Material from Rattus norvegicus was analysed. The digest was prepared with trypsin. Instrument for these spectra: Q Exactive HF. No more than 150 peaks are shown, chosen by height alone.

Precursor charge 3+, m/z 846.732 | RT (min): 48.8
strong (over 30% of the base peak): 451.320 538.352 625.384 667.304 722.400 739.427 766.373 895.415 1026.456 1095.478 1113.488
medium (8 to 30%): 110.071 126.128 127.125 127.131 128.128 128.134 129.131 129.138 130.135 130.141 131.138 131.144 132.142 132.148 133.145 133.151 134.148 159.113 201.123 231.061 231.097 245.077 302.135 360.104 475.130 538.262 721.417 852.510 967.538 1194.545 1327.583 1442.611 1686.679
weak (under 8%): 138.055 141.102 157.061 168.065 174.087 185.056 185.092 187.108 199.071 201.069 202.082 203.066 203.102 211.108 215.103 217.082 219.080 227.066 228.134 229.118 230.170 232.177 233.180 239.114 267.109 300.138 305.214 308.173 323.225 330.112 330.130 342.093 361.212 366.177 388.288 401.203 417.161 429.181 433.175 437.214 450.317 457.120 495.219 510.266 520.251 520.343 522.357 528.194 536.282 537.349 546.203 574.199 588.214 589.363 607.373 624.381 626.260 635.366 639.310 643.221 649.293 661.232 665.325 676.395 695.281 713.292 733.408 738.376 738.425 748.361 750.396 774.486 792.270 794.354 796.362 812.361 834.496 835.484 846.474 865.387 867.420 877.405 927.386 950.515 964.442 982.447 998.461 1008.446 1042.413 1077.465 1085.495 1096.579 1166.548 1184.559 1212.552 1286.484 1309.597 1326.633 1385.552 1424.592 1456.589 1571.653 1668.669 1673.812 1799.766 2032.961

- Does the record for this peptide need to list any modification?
  Yes, the peptide is modified: a TMTpro tag on K20.

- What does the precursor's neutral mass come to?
  In daltons, 2537.174, from (m/z − 1.00728) × 3.

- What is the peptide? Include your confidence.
  - TEAVHEVEMSVDDEDINSSK(tmtpro) (firm, 99%)

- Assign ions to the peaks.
  110.071: Imm-H
126.128: tag reporter
127.125: tag reporter
127.131: tag reporter
128.128: tag reporter
128.134: tag reporter
129.131: tag reporter
129.138: tag reporter
130.135: tag reporter
130.141: tag reporter
131.138: tag reporter
131.144: tag reporter
132.142: tag reporter
132.148: tag reporter
133.145: tag reporter
133.151: tag reporter
134.148: tag reporter
159.113: internal SV-CO
174.087: internal NS-CO
187.108: internal SV
201.069: internal MS-H2O
201.123: internal EV-CO
202.082: internal NS
203.066: internal DD-CO
203.102: a2
211.108: internal EV-H2O
215.103: internal VD
217.082: internal DE-CO
219.080: internal MS
227.066: internal DE-H2O
228.134: internal IN
229.118: internal EV
231.061: internal DD
231.097: b2
239.114: internal HE-CO
245.077: internal DE
267.109: internal HE
302.135: b3
305.214: intact tag
308.173: internal AVH
330.130: internal VDD
342.093: internal DDE-H2O
360.104: internal DDE
361.212: y4-H2O++
366.177: internal VHE
401.203: b4
417.161: internal SVDD
433.175: internal MSVD
437.214: internal EAVH
451.320: y1
475.130: internal DDED
495.219: internal HEVE
510.266: a5
520.251: b5-H2O
520.343: y2-H2O
538.262: b5
538.352: y2
607.373: y3-H2O
625.384: y3
639.310: a6
649.293: b6-H2O
667.304: b6
721.417: y4-H2O
722.400: y4-NH3
738.376: a7
739.427: y4
748.361: b7-H2O
766.373: b7
834.496: y5-H2O
835.484: y5-NH3
852.510: y5
867.420: a8
877.405: b8-H2O
895.415: b8
950.515: y6-NH3
967.538: y6
998.461: a9
1008.446: b9-H2O
1026.456: b9
1085.495: a10
1095.478: b10-H2O
1096.579: y7
1113.488: b10
1184.559: a11
1194.545: b11-H2O
1212.552: b11
1326.633: y9
1327.583: b12
1424.592: b13-H2O
1442.611: b13
1571.653: b14
1668.669: b15-H2O
1686.679: b15
1799.766: b16